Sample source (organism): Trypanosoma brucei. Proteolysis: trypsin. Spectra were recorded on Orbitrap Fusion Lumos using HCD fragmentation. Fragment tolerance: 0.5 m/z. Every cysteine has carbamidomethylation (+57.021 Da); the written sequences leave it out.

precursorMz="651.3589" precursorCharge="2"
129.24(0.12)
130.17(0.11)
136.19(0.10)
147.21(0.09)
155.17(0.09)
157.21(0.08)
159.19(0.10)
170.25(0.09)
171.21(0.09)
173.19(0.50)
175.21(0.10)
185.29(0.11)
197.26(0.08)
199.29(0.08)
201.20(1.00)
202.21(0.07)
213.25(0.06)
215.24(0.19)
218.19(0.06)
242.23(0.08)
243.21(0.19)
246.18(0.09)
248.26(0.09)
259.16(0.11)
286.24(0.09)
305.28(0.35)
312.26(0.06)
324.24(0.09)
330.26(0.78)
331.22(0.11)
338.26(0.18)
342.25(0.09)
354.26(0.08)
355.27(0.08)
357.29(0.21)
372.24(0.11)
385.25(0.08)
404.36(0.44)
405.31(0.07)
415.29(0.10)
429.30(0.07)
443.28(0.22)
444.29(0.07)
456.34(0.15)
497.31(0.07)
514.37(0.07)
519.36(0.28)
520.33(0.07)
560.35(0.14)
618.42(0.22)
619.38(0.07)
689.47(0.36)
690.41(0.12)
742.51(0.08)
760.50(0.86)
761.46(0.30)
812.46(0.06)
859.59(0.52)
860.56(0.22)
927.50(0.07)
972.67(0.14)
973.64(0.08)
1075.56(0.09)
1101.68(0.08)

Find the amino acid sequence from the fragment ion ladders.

Precursor (2+) at m/z 651.3589: neutral mass 1300.703 Da.

y series (read from the C-terminus; start 19.018, water plus a proton):
y1 147.21: +128.19 = K/Q
y2 248.26: +101.05 = T
y3 305.28: +57.02 = G
y4 404.36: +99.08 = V
y5 519.36: +115.00 = D
y6 618.42: +99.06 = V
y7 689.47: +71.05 = A
y8 760.50: +71.03 = A
y9 859.59: +99.09 = V
y10 972.67: +113.08 = L/I
y11 1101.68: +129.01 = E
From the end of the y ladder to the whole peptide (MH+): 200.03 = a gap, perhaps A + E, or L/I + S, or T + V

The b ladder begins at 1.007 (a proton) and is read from the N-terminus:
b2 201.20: +200.19 = a gap, perhaps A + E, or L/I + S, or T + V
b3 330.26: +129.06 = E
b4 443.28: +113.02 = L/I

So far the sequence reads (200.19 Da)ELVAAVDVGT(K/Q), with masses in place of the unread parts. Mass does not tell L from I, so L stands for either.

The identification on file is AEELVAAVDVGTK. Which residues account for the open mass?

200.19 Da is AE, whose residues add up to 200.080.
Its calculated mass is 1300.687 Da, and the precursor gives 1300.703.

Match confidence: secure, 99%
Assignments: y1-H2O (129.24), y1 (147.21), a2 (173.19), b2 (201.20), y2 (248.26), y3 (305.28), b3-H2O (312.26), b3 (330.26), y4 (404.36), y4 iso1 (405.31), a4 (415.29), b4 (443.28), b4 iso1 (444.29), a5 (514.37), y5 (519.36), y5 iso1 (520.33), y6 (618.42), y6 iso1 (619.38), y7 (689.47), y7 iso1 (690.41), y8-H2O (742.51), y8 (760.50), y8 iso1 (761.46), y9 (859.59), y9 iso1 (860.56), y10 (972.67), y10 iso1 (973.64), y11 (1101.68)